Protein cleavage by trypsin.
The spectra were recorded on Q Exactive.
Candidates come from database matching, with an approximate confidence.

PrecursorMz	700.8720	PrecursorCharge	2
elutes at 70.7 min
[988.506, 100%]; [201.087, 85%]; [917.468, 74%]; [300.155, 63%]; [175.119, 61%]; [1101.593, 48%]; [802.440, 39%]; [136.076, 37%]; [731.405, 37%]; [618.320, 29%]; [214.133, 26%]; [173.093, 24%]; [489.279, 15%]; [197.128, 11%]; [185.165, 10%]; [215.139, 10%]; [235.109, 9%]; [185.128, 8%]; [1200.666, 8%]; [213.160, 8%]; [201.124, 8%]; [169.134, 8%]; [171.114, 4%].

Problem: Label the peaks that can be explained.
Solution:
173.09	a2
175.12	y1
185.13	int. LA
185.17	int. VL-CO
201.09	b2
213.16	int. VL
300.16	b3
489.28	y5
618.32	y6
731.41	y7
802.44	y8
917.47	y9
988.51	y10
1101.59	y11
1200.67	y12

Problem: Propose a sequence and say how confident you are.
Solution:
1) AEVLADALEAATAR - secure, 99%